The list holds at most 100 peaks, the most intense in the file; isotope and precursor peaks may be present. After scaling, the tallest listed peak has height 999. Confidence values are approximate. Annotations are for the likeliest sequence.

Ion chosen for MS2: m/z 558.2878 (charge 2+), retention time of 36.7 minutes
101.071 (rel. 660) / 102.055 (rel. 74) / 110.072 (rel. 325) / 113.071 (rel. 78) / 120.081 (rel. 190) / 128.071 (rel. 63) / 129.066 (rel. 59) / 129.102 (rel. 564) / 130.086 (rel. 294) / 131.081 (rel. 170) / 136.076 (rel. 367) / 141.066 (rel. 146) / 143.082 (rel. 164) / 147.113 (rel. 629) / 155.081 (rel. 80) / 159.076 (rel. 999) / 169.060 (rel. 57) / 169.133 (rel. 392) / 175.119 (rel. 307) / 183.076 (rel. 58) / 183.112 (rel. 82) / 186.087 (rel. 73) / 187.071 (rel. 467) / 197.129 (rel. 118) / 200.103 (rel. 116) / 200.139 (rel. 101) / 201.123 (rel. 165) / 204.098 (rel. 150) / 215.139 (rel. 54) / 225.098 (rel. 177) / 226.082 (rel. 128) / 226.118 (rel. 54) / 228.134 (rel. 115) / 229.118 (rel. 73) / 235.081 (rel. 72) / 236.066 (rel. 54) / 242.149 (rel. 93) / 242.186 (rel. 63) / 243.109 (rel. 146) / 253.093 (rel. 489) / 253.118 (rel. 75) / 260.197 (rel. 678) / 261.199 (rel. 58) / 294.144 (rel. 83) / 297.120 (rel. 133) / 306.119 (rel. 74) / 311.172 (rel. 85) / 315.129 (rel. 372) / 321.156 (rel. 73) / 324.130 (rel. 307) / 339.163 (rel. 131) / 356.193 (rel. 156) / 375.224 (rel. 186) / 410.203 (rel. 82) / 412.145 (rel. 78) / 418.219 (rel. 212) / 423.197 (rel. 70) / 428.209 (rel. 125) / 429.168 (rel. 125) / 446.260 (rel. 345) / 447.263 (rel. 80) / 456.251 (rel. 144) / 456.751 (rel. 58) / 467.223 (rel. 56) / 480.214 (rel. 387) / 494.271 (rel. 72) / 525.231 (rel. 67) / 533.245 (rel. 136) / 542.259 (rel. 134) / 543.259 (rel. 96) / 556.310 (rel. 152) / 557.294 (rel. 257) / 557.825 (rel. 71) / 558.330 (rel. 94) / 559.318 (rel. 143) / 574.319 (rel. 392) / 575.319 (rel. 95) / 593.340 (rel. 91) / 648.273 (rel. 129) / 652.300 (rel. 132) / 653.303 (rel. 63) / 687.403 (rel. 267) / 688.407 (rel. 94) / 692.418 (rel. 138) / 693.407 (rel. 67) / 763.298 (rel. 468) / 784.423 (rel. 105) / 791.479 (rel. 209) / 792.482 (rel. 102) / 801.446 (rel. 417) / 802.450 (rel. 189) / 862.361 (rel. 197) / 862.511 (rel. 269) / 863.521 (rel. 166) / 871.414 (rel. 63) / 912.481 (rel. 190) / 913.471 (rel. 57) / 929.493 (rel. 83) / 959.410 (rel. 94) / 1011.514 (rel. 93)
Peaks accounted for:
147.113: y1 +K
260.197: y2 +I
375.224: y3 +D
446.260: y4 +A
574.319: y5 +Q
687.403: y6 +I
801.446: y7 +N
187.071: b2 +DA
315.129: b3 +Q
429.168: b4 +N
542.259: b5 +I
129.102: y1-H2O
130.086: y1-NH3
242.186: y2-H2O
556.310: y5-H2O
784.423: y7-NH3
912.481: y8-NH3
456.251: y8-H2O++
169.060: b2-H2O
297.120: b3-H2O
412.145: b4-NH3
525.231: b5-NH3
652.300: b6-H2O
159.076: a2
356.193: QNI internal
101.071: immonium Q
261.199: y2 M+1
447.263: y4 M+1
456.751: y8-H2O++ M+1
543.259: b5 M+1
575.319: y5 M+1
653.303: b6-H2O M+1
688.407: y6 M+1
802.450: y7 M+1
Assignment: DAQNIQADIK
Estimated probability: 0.99
Runners-up: none close
Mods: none
Calculated monoisotopic mass: 1114.5619 Da
Precursor mass error: -0.7 ppm
Intensity explained: 47%
Backbone bonds with an ion: 8 of 9
Neutral mass: 1114.561 Da

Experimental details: organism=Drosophila melanogaster. The sample was digested using trypsin. For these measurements the instrument was Q Exactive and fragmentation was done by HCD.